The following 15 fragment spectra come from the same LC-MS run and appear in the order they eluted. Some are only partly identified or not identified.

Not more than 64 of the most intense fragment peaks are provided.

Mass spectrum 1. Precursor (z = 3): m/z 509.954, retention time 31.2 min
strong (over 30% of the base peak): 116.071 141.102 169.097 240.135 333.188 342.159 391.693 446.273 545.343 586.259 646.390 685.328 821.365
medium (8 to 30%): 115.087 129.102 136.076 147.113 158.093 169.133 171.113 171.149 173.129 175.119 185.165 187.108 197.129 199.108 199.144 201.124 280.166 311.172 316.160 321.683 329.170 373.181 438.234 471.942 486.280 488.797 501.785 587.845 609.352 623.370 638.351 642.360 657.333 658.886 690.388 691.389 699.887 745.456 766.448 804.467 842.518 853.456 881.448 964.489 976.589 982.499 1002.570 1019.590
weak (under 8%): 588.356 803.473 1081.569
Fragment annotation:
175.12 → y1 +R
333.19 → y3 +GT
446.27 → y4 +L
545.34 → y5 +V
646.39 → y6 +T
745.46 → y7 +V
842.52 → y8 +P
699.89 → y13++
586.26 → b6
685.33 → b7 +V
391.69 → b8++ +P
881.45 → b9 +V
982.50 → b10 +T
1081.57 → b11 +V
316.16 → y3-NH3
964.49 → b10-H2O
158.09 → a3
657.33 → a7
853.46 → a9
169.13 → int VP-CO
171.11 → int LG
173.13 → int VT-CO
197.13 → int VP
201.12 → int VT
Putative peptide: GAGERDVPVTVLGTR isolated at M+1
ID confidence: 0.99
Mods: none
Cleavages seen: 9 of 14
Measured neutral mass: 1526.840 Da (M+1 peak)

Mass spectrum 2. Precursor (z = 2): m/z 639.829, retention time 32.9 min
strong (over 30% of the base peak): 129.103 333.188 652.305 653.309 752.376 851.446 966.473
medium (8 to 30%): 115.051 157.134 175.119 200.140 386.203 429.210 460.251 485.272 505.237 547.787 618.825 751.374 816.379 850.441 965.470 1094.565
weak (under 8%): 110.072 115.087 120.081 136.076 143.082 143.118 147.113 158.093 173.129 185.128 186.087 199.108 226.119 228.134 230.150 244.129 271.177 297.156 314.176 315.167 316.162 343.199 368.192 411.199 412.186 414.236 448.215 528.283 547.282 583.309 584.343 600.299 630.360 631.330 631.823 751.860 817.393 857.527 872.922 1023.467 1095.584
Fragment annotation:
175.12 → y1 +R
333.19 → y3 +SA
448.22 → y4 +D
505.24 → y5 +G
652.31 → y6 +F
751.37 → y7 +V
850.44 → y8 +V
965.47 → y9 +D
547.28 → y10++ +K
115.05 → b1 +[Carbamyl]-A
186.09 → b2 +A
429.21 → b4 +KD
528.28 → b5 +V
316.16 → y3-NH3
297.16 → b3-NH3
411.20 → b4-H2O
412.19 → b4-NH3
158.09 → a2
315.17 → int AKD
343.20 → int KDV
414.24 → int AKDV
120.08 → immonium F
Putative peptide: [Carbamyl]-AAKDVVFGDSAR
ID confidence: 0.80
Measured neutral mass: 1277.643 Da

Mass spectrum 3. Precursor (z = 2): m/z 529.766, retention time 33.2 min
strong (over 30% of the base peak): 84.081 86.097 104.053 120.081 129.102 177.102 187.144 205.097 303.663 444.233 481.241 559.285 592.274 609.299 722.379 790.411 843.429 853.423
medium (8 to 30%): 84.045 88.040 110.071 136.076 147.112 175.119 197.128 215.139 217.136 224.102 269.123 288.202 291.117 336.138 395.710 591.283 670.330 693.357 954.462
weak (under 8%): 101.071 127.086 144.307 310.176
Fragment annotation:
147.11 → y1 +K
310.18 → y2 +Y
481.24 → y5 +GGG
609.30 → y6 +Q
722.38 → y7 +I
853.42 → y8 +M
205.10 → b2 +GF
336.14 → b3 +M
129.10 → y1-H2O
592.27 → y6-NH3
177.10 → a2
84.05 → immonium Q-NH3
84.08 → immonium K-NH3
86.10 → immonium L/I
101.07 → immonium Q
104.05 → immonium M
120.08 → immonium F
136.08 → immonium Y
Putative peptide: GFMIQGGGYK isolated at M+1
ID confidence: 0.99
Mods: none
Cleavages seen: 6 of 9
Measured neutral mass: 1057.517 Da (M+1 peak)

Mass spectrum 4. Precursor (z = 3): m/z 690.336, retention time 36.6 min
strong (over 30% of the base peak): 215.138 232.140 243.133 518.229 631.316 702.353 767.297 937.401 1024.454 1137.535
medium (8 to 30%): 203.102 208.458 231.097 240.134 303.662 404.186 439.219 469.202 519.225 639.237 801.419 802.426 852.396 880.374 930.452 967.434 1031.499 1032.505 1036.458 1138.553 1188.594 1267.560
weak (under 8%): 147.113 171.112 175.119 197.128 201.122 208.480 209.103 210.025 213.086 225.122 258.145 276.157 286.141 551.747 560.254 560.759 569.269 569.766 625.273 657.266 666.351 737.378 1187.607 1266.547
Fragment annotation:
175.12 → y1 +R
232.14 → y2 +G
404.19 → y4 +GD
518.23 → y5 +N
631.32 → y6 +L
702.35 → y7 +A
801.42 → y8 +V
930.45 → y9 +E
1031.50 → y10 +T
1187.61 → y12 +GV
209.10 → b2 +HA
639.24 → b6
767.30 → b7 +Q
880.37 → b8 +I
937.40 → b9 +G
469.20 → b9++
1036.46 → b10 +V
1137.54 → b11 +T
569.27 → b11++
1266.55 → b12 +E
560.25 → b11-H2O++
560.76 → b11-NH3++
625.27 → b12-NH3++
852.40 → b17-NH3++
171.11 → int IG
201.12 → int VT
203.10 → int TE-CO
213.09 → int TE-H2O
231.10 → int TE
240.13 → int GVT-H2O
258.15 → int GVT
569.77 → b11++ isotope
802.43 → y8 isotope
1032.51 → y10 isotope
1267.56 → b12 isotope
Putative peptide: HAGEEDQIGVTEVALNGDGR isolated at M+2
ID confidence: 0.99
Mods: none
Cleavages seen: 14 of 19
Measured neutral mass: 2067.986 Da (M+2 peak)

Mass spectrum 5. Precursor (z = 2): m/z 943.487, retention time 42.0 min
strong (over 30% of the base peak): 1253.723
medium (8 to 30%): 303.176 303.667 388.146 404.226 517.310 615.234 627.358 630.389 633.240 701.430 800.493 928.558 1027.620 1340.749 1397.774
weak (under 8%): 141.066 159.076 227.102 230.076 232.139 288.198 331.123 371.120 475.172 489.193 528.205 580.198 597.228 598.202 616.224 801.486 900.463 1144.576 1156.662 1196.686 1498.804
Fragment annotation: no assignments
Putative peptide: no confident match
Measured neutral mass: 1884.959 Da

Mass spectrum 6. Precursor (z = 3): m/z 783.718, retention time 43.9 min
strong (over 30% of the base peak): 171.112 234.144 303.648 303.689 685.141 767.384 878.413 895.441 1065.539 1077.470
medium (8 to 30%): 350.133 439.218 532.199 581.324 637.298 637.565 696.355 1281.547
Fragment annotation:
234.14 → y2 +SK
581.32 → y5 +YAL
696.36 → y6 +D
767.38 → y7 +A
895.44 → y8 +Q
1065.54 → y10 +GL
171.11 → b2 +VA
878.41 → y8-NH3
439.22 → y8-H2O++
350.13 → int ADY
Putative peptide: VAGQSQHWN[Deamidated]QFGLQADYALSK
ID confidence: 0.40
Lower-ranked matches: VAGQSQHWNQFGLQADYALSK isolated at M+1 (confidence 0.20); VAGQSQHWNQ[Deamidated]FGLQADYALSK (confidence 0.10); VAGQ[Deamidated]SQHWNQFGLQADYALSK (confidence 0.10)
Deamidation and a 13C precursor both add about 1 Da.
Measured neutral mass: 2348.132 Da

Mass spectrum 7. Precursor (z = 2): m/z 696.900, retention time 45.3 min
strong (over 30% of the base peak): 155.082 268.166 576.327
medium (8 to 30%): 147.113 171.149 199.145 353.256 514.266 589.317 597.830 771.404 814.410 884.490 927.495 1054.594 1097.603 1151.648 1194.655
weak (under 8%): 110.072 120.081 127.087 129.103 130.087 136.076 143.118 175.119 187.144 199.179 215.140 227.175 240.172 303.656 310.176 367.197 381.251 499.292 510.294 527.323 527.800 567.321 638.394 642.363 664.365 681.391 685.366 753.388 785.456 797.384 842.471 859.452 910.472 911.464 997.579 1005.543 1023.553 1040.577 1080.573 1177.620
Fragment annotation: no assignments
Putative peptide: unassigned
Measured neutral mass: 1391.785 Da

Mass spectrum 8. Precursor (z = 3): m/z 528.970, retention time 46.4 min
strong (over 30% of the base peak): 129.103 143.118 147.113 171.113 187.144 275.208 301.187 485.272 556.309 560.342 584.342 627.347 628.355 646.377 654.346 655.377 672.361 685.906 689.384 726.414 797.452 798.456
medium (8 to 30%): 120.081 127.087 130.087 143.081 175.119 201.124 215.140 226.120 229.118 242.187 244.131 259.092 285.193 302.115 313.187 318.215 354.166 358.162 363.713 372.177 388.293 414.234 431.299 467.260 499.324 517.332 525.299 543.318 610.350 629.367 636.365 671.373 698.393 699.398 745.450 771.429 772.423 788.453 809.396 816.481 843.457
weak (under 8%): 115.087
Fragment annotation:
147.11 → y1 +K
318.22 → y2 +K[Carbamyl]
431.30 → y3 +L
560.34 → y4 +E
689.38 → y5 +E
788.45 → y6 +V
171.11 → b2 +GI
414.23 → b4 +DK
485.27 → b5 +A
584.34 → b6 +V
655.38 → b7 +A
726.41 → b8 +A
363.71 → b8++
797.45 → b9 +A
129.10 → y1-H2O
130.09 → y1-NH3
301.19 → y2-NH3
543.32 → y4-NH3
671.37 → y5-H2O
672.36 → y5-NH3
771.43 → y6-NH3
467.26 → b5-H2O
143.12 → a2
115.09 → int AA-CO
143.08 → int AA
201.12 → int ID-CO
229.12 → int ID
244.13 → int DK
259.09 → int EE
285.19 → int LK[Carbamyl]
313.19 → int AVAA
354.17 → int EEL-H2O
358.16 → int VEE
372.18 → int EEL
Putative peptide: GIDKAVAAAVEELK[Carbamyl]K
ID confidence: 0.90
Mods: carbamylation on K14
Cleavages seen: 12 of 14
Measured neutral mass: 1583.888 Da

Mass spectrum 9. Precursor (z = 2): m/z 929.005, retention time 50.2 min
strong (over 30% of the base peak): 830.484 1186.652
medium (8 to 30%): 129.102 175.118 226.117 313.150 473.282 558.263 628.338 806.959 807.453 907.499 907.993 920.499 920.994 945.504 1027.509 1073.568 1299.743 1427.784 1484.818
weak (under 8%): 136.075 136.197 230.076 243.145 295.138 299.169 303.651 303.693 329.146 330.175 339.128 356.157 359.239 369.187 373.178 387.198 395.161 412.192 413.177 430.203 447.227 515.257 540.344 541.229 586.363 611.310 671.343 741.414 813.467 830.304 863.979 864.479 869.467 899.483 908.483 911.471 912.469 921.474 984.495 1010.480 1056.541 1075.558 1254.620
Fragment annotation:
175.12 → y1 +R
359.24 → y3 +AL
473.28 → y4 +N
586.36 → y5 +L
830.48 → y7 +PF
945.50 → y8 +D
1073.57 → y9 +Q
1186.65 → y10 +L
1299.74 → y11 +L
1427.78 → y12 +Q
1484.82 → y13 +G
806.96 → y14++ +K
863.98 → y15++ +N
373.18 → b3 +[Carbamyl]-SNK
430.20 → b4 +G
558.26 → b5 +Q
671.34 → b6 +L
1027.51 → b9 +LQD
1056.54 → y9-NH3
356.16 → b3-NH3
412.19 → b4-H2O
413.18 → b4-NH3
541.23 → b5-NH3
1010.48 → b9-NH3
243.15 → int NK
299.17 → int GQL
Putative peptide: [Carbamyl]-SNKGQLLQDPFLNALR
ID confidence: 0.90
Mods: carbamylation on the N-terminus
Cleavages seen: 13 of 15
Measured neutral mass: 1855.995 Da

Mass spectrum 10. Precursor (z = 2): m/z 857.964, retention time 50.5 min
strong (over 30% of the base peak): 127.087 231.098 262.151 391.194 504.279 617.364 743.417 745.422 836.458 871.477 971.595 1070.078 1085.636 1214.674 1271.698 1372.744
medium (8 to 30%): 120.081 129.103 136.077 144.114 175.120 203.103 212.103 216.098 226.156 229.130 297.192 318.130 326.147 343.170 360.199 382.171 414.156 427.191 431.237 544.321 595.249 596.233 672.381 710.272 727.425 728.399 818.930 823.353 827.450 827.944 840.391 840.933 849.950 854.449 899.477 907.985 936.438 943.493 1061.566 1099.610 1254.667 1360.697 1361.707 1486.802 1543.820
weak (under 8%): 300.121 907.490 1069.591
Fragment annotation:
175.12 → y1 +R
262.15 → y2 +S
391.19 → y3 +E
504.28 → y4 +L
617.36 → y5 +L
745.42 → y6 +Q
971.60 → y8 +LL
1085.64 → y9 +N
1214.67 → y10 +E
1271.70 → y11 +G
1372.74 → y12 +T
1486.80 → y13 +N
1543.82 → y14 +G
229.13 → b2 +K[Carbamyl]G
343.17 → b3 +N
728.40 → y6-NH3
1254.67 → y11-NH3
212.10 → b2-NH3
326.15 → b3-NH3
427.19 → b4-NH3
840.39 → b8-NH3
144.11 → a1
216.10 → int NT
Putative peptide: K[Carbamyl]GNTGENLLQLLESR
ID confidence: 0.65
Lower-ranked matches: [Carbamyl]-KGNTGENLLQLLESR (confidence 0.25)
Too few site-determining ions to place the modification firmly.
Measured neutral mass: 1713.913 Da

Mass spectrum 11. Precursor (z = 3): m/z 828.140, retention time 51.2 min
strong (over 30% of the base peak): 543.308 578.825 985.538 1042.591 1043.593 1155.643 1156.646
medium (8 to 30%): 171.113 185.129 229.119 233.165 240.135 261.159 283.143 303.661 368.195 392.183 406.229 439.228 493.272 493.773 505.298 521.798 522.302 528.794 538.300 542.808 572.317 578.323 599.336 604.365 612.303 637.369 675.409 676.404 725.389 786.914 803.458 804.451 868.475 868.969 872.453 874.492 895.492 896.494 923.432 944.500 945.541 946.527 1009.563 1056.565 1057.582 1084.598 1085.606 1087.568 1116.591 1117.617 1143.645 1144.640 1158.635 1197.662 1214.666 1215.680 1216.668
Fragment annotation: no assignments
Putative peptide: none found
Measured neutral mass: 2481.398 Da

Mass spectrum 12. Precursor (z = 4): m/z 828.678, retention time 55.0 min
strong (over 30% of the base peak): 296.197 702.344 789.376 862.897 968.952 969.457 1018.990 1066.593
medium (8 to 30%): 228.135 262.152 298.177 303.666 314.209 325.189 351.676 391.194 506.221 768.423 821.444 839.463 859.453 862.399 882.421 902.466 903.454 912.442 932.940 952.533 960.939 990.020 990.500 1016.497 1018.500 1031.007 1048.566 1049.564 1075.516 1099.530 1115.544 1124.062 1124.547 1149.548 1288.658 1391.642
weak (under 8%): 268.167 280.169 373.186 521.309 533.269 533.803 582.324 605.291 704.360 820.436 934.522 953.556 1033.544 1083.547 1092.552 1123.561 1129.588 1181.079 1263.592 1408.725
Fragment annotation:
262.15 → y2 +SR
391.19 → y3 +E
506.22 → y4 +D
605.29 → y5 +V
702.34 → y6 +P
351.68 → y6++
789.38 → y7 +S
902.47 → y8 +L
1016.50 → y9 +N
1129.59 → y10 +L
862.40 → y16++
968.95 → y18++ +NV
1018.50 → y19++ +V
1123.56 → y21++ +PL
268.17 → b3 +GPL
325.19 → b4 +G
768.42 → b8
839.46 → b9 +A
1066.59 → b11 +IN
373.19 → y3-H2O
521.31 → b6-H2O
821.44 → b9-H2O
1049.56 → b11-NH3
228.14 → int IN
280.17 → int LSP-H2O
298.18 → int LSP
862.90 → y16++ isotope
969.46 → y18++ isotope
Putative peptide: GPLGTITQAINPLVNVANNDGTLNLSPVDESR, carrying a sodium ion in place of a proton (+21.982 Da) at an undetermined site
ID confidence: 0.90
Measured neutral mass: 3310.683 Da

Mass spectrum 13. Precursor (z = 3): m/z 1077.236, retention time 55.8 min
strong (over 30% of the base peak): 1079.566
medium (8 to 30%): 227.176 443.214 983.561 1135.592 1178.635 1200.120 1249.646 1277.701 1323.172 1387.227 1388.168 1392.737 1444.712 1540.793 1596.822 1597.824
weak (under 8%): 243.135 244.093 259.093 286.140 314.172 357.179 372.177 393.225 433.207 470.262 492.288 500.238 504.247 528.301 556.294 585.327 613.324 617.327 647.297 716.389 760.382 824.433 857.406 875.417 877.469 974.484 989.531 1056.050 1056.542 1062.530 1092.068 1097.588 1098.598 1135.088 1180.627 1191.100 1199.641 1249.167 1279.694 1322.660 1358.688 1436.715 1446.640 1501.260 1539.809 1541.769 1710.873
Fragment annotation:
983.56 → y9
492.29 → y9++
1098.60 → y10 +N[Deamidated]
1056.54 → y18++
1092.07 → y19++ +A
1135.59 → y20++ +S
1200.12 → y21++ +E
1249.65 → y22++ +V
1323.17 → y23++ +F
1358.69 → y24++ +A
1444.71 → y26++ +DG
1501.26 → y27++ +I
227.18 → b2 +LL
1180.63 → y11-NH3
1191.10 → y21-H2O++
1199.64 → b12-H2O
244.09 → int DGA
286.14 → int IDG
357.18 → int IDGA
443.21 → int DIVN[Deamidated]
Putative peptide: LLIDGAFVESATNEWRDIVN[Deamidated]PATQQVLAR isolated at M+2
ID confidence: 0.80
Lower-ranked matches: LLIDGAFVESATN[Deamidated]EWRDIVNPATQQVLAR isolated at M+2 (confidence 0.05)
Measured neutral mass: 3228.686 Da (M+2 peak)

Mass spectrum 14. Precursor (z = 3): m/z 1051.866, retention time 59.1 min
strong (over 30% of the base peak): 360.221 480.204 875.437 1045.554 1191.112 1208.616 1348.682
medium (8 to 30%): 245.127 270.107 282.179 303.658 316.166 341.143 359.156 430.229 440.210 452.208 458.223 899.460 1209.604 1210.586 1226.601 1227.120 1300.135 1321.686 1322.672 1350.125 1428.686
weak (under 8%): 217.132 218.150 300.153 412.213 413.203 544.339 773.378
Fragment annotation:
218.15 → y2 +AK
360.22 → y4 +AA
544.34 → y6 +AI
875.44 → y9 +SED
1045.55 → y11 +GI
1208.62 → y12 +Y
1321.69 → y13 +I
1191.11 → y23++
1226.60 → y24++ +A
1300.14 → y25++ +F
1348.68 → y26++ +P
300.15 → b3 +AVE
458.22 → b5 +GT
773.38 → b8 +PFA
440.21 → b5-H2O
430.23 → a5
217.13 → int PF-CO
245.13 → int PF
282.18 → int APL
316.17 → int PFA
Putative peptide: AVEGTPFAPLAEQMTGPLIYGISEDAIAAAK + a sodium ion in place of a proton (+21.982 Da) (site open)
ID confidence: 0.40
Measured neutral mass: 3152.576 Da

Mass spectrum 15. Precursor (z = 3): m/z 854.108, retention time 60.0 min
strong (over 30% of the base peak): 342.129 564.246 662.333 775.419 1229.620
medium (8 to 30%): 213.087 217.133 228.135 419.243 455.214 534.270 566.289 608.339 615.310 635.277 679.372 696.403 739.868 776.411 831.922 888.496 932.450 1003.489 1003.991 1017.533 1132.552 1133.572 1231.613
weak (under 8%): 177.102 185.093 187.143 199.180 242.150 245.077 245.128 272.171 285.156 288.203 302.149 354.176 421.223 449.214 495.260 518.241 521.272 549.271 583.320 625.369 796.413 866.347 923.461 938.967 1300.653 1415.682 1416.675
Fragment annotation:
288.20 → y2 +IR
419.24 → y3 +M
534.27 → y4 +D
662.33 → y5 +Q
775.42 → y6 +I
888.50 → y7 +I
1017.53 → y8 +E
1229.62 → y10 +PD
615.31 → y10++
1300.65 → y11 +A
1415.68 → y12 +D
932.45 → y16++
228.14 → b2 +LN
625.37 → b6
696.40 → b7 +A
495.26 → b5-NH3
608.34 → b6-NH3
679.37 → b7-NH3
185.09 → int PD-CO
213.09 → int PD
217.13 → int PF-CO
242.15 → int IQ
245.08 → int DE
245.13 → int PF
285.16 → int NIG
302.15 → int PFG
342.13 → int PDE
455.21 → int PDEI
564.25 → int PFGFD
635.28 → int PFGFDA
1416.68 → y12 isotope
Putative peptide: LNIGNLAPFGFDAPDEIIQDMIR isolated at M+1
ID confidence: 0.99
Mods: none
Cleavages seen: 13 of 22
Measured neutral mass: 2559.302 Da (M+1 peak)

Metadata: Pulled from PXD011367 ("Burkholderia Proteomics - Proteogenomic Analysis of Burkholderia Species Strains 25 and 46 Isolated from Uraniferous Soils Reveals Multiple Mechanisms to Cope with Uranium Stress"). Taxon: Burkholderia sp. H5.7(2011). Sample conditions: strain: SRS-46; genome: SAMN08567954; material: cells; treatment: untreated (no uranium); dose: 0 µM uranium; time: 1 day; medium: 4 M medium with 0.04% yeast extract. Digestion: trypsin. The instrument was Q Exactive.